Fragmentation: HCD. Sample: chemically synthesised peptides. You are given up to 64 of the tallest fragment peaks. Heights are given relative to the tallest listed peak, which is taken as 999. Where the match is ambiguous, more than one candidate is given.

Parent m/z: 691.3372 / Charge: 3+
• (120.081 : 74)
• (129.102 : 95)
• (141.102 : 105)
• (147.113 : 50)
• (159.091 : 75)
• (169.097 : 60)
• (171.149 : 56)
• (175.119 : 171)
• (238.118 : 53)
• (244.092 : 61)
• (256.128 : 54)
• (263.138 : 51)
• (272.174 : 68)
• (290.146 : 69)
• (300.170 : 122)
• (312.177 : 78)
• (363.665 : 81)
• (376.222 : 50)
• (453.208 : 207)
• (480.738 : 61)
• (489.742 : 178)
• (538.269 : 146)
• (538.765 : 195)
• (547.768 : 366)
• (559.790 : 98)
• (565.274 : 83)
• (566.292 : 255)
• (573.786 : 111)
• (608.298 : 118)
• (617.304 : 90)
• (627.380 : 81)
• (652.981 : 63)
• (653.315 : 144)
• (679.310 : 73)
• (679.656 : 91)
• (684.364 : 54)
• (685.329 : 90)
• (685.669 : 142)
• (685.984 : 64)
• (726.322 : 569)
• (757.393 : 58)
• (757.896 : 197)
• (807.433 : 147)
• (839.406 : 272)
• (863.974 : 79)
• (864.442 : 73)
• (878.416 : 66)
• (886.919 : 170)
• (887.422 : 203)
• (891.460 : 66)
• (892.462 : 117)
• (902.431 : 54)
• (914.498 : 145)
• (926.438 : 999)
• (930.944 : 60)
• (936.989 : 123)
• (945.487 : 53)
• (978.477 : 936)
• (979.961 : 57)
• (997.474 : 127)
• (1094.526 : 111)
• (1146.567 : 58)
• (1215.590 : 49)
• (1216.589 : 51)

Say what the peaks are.
175.119	y1
290.146	y2
453.208	y3
566.292	y4
726.322	y5
363.665	y5(2+)
839.406	y6
926.438	y7
997.474	y8
1094.526	y9
547.768	y9(2+)
886.919	y15(2+)
979.961	y16(2+)
300.170	b2
864.442	b7
978.477	b8
489.742	b8(2+)
538.269	b9(2+)
1146.567	b10
573.786	b10(2+)
617.304	b11(2+)
538.765	y9-H2O(2+)
480.738	b8-H2O(2+)
565.274	b10-NH3(2+)
1215.590	b11-H2O
608.298	b11-H2O(2+)
272.174	a2
685.329	prec-H2O(3+)
685.669	prec-NH3(3+)
141.102	internal PA-CO
169.097	internal PA
238.118	internal PAS-H2O
256.128	internal PAS
120.081	F immonium
159.091	W immonium
887.422	y15(2+) 13C
1216.589	b11-H2O 13C

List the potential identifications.
1. LWFRSSSNPASLC(+57.02)LYDR (0.99)

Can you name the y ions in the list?
y1, y2, y3, y4, y5, y6, y7, y8, y9, y15 and y16.

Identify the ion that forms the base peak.
For m/z 926.438, the assignment is y7: the last 7 residues (SLCLYDR), charge 1+.

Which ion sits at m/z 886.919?
The peak at m/z 886.919 belongs to y15(2+), i.e. the last 15 residues (FRSSSNPASLCLYDR), charge 2+.

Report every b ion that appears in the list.
b2, b7, b8, b9, b10 and b11.